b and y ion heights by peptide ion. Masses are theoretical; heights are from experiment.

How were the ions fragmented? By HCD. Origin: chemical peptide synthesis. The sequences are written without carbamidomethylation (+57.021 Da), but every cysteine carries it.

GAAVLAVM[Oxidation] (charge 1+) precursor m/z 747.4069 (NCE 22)
{166.053, 280} y1
{265.122, 130} y2
{299.171, 80} b4
{336.159, 280} y3
{412.255, 210} b5
{449.243, 260} y4
{483.293, 720} b6
{582.361, 1000} b7

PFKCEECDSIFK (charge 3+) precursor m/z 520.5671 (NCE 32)
{147.113, 770} y1
{245.128, 180} b2
{267.131, 60} b4²⁺
{294.181, 1000} y2
{331.652, 70} b5²⁺
{373.223, 90} b3
{385.181, 70} y6²⁺
{396.173, 130} b6²⁺
{407.265, 110} y3
{476.189, 160} b7²⁺
{494.297, 410} y4
{533.254, 60} b4
{533.702, 290} b8²⁺
{577.218, 380} b9²⁺
{594.239, 70} y9²⁺
{609.324, 390} y5
{633.760, 50} b10²⁺
{658.286, 580} y10²⁺
{662.297, 80} b5
{731.821, 850} y11²⁺
{769.355, 560} y6
{791.339, 120} b6
{898.398, 230} y7
{951.370, 40} b7
{1027.440, 160} y8
{1066.397, 50} b8
{1153.429, 200} b9
{1187.471, 550} y9
{1266.513, 70} b10

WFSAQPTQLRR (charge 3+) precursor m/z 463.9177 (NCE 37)
{175.119, 600} y1
{286.685, 30} y4²⁺
{331.220, 30} y2
{334.155, 30} b2
{337.209, 30} y5²⁺
{385.735, 660} y6²⁺
{444.304, 40} y3
{449.764, 140} y7²⁺
{485.283, 320} y8²⁺
{492.224, 20} b4
{528.799, 1000} y9²⁺
{572.363, 20} y4
{602.333, 750} y10²⁺
{673.410, 50} y5
{770.463, 380} y6
{898.522, 30} y7
{969.559, 20} y8

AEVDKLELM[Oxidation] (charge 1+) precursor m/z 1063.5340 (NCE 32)
{201.087, 560} b2
{279.137, 120} y2
{300.155, 190} b3
{415.182, 450} b4
{543.277, 420} b5
{649.359, 230} y5
{656.361, 950} b6
{785.404, 1000} b7
{898.488, 530} b8

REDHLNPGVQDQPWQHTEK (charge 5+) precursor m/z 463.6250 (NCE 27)
{147.113, 60} y1
{269.622, 20} b4²⁺
{276.155, 30} y2
{307.151, 20} b8³⁺
{309.156, 40} y7³⁺
{326.164, 40} b5²⁺
{377.203, 60} y3
{383.186, 700} b6²⁺
{401.178, 20} b3
{414.704, 40} y6²⁺
{421.202, 20} b11³⁺
{431.712, 80} b7²⁺
{460.223, 1000} b8²⁺
{463.230, 1000} y7²⁺
{509.757, 260} b9²⁺
{514.262, 90} y4
{538.237, 70} b4
{573.786, 70} b10²⁺
{584.773, 60} y9²⁺
{631.300, 110} b11²⁺
{642.321, 80} y5
{648.802, 30} y10²⁺
{651.321, 100} b5
{765.364, 220} b6
{828.400, 120} y6
{919.438, 20} b8
{925.453, 140} y7

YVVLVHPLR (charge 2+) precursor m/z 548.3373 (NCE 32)
{175.119, 90} y1
{261.661, 140} y4²⁺
{263.139, 810} b2
{288.203, 20} y2
{311.195, 110} y5²⁺
{362.207, 400} b3
{367.737, 180} y6²⁺
{385.256, 390} y3
{417.271, 470} y7²⁺
{461.281, 20} b8²⁺
{466.806, 80} y8²⁺
{475.292, 150} b4
{522.315, 670} y4
{574.360, 30} b5
{621.383, 620} y5
{711.419, 40} b6
{734.467, 700} y6
{833.536, 1000} y7
{932.604, 60} y8

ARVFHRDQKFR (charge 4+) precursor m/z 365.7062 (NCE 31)
{175.119, 410} y1
{228.146, 320} b2
{289.674, 70} y4²⁺
{322.187, 850} y2
{327.214, 140} b3
{384.225, 200} b6²⁺
{425.238, 170} y6²⁺
{441.738, 1000} b7²⁺
{450.282, 110} y3
{474.282, 150} b4
{493.768, 470} y7²⁺
{505.768, 120} b8²⁺
{567.302, 130} y8²⁺
{578.341, 90} y4

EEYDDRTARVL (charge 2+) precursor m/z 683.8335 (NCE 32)
{132.102, 50} y1
{231.170, 60} y2
{259.092, 160} b2
{358.232, 650} y6²⁺
{387.271, 40} y3
{415.746, 1000} y7²⁺
{458.309, 90} y4
{473.259, 70} y8²⁺
{554.791, 420} y9²⁺
{559.356, 150} y5
{568.752, 360} b9²⁺
{618.286, 170} b10²⁺
{619.312, 220} y10²⁺
{980.396, 50} b8

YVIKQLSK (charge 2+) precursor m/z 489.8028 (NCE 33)
{147.113, 300} y1
{234.145, 190} y2
{263.139, 410} b2
{302.195, 20} y5²⁺
{347.229, 140} y3
{358.737, 160} y6²⁺
{376.223, 30} b3
{408.271, 150} y7²⁺
{475.287, 250} y4
{504.318, 20} b4
{603.382, 510} y5
{632.377, 70} b5
{716.466, 1000} y6
{745.461, 40} b6
{815.535, 180} y7